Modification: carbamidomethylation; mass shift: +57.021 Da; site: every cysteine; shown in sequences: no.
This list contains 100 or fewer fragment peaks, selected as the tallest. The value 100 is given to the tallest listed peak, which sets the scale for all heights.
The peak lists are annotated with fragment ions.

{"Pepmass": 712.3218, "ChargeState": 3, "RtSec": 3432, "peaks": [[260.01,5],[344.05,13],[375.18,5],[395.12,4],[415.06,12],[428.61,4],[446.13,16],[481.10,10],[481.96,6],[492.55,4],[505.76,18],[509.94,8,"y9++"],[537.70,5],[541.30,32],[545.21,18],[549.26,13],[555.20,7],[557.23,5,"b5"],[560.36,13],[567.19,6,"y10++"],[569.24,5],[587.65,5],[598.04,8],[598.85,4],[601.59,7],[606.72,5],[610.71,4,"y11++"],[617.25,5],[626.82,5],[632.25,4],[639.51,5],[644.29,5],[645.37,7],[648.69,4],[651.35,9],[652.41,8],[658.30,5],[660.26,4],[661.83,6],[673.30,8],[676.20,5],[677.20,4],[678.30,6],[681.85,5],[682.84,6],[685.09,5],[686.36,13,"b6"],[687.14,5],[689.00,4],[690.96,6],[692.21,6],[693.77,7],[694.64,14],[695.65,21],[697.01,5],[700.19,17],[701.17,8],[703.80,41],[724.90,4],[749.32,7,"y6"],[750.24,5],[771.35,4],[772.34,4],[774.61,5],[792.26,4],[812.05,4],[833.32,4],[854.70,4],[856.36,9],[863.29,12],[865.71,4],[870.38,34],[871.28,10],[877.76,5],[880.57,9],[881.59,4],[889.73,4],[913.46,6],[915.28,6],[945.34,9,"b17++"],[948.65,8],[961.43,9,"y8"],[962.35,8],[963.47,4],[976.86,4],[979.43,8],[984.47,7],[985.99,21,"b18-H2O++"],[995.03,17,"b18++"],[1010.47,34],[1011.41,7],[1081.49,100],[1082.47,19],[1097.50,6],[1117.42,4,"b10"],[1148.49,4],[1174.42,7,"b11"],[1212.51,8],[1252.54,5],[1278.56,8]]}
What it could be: {"LLMQAEQTSDGPDPCDMVK": "90%"}
Chemical formula: C87H143N23O33S3
Precursor mass error: +2.6 ppm
Explained intensity: 12%
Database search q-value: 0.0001

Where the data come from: Protease: trypsin. Fragmentation mode: CID. Fragment tolerance: 0.5 m/z.